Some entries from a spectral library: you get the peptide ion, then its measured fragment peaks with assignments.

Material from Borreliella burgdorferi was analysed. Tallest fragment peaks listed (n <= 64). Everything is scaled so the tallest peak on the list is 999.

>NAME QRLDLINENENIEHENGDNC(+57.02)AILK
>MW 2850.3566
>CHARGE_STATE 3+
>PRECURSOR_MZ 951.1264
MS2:
(110.0715, 517) [imm. H]
(129.1024, 578) [y1-H2O]
(130.0865, 353) [y1-NH3]
(133.0432, 224) [imm. C(cam)]
(147.1131, 830) [y1]
(244.0934, 244) [NE internal]
(260.1974, 999) [y2]
(267.1094, 231) [EH internal]
(268.1410, 182) [b2-NH3]
(373.2818, 226) [y3]
(513.2794, 688) [b4]
(613.3148, 229) [b10(2+)]
(626.3638, 478) [b5]
(635.7983, 274) [y11(2+)]
(718.3915, 300) [y6]
(739.4484, 973) [b6]
(773.3568, 159)
(853.4911, 416) [b7]
(859.9285, 204) [b14(2+)]
(890.4408, 202) [y8]
(898.3117, 205)
(915.9376, 165) [b15-NH3(2+)]
(924.4502, 280) [b15(2+)]
(939.7825, 178)
(945.4557, 342) [precursor-NH3(3+)]
(981.9734, 198)
(982.5327, 483) [b8]
(1004.4844, 550) [y9]
(1011.3965, 227)
(1058.9863, 444) [b18-NH3(2+)]
(1067.4966, 426) [b18(2+)]
(1096.5760, 308) [b9]
(1107.4924, 190)
(1115.5171, 223) [y10-H2O]
(1116.0068, 434) [b19-NH3(2+)]
(1124.5110, 407) [b19(2+)]
(1133.5277, 640) [y10]
(1150.5183, 349)
(1159.0282, 263)
(1159.5291, 471)
(1182.0245, 231)
(1186.0382, 188)
(1190.5355, 225)
(1196.0249, 347) [b20-NH3(2+)]
(1197.6233, 171) [a10]
(1204.5317, 280) [b20(2+)]
(1217.5444, 252)
(1223.0284, 230)
(1225.6191, 450) [b10]
(1226.0558, 216)
(1226.5908, 297)
(1227.0579, 223)
(1231.5415, 415) [b21-NH3(2+)]
(1240.0505, 465) [b21(2+)]
(1270.5863, 618) [y11]
(1297.0944, 284)
(1322.6370, 280) [b11-NH3]
(1339.6613, 677) [b11]
(1399.6278, 395) [y12]
(1424.7494, 457) [a12]
(1452.7446, 400) [b12]
(1553.7898, 311) [a13]
(1564.7651, 322) [b13-NH3]
(1581.7874, 973) [b13]
END
Reliability: 95%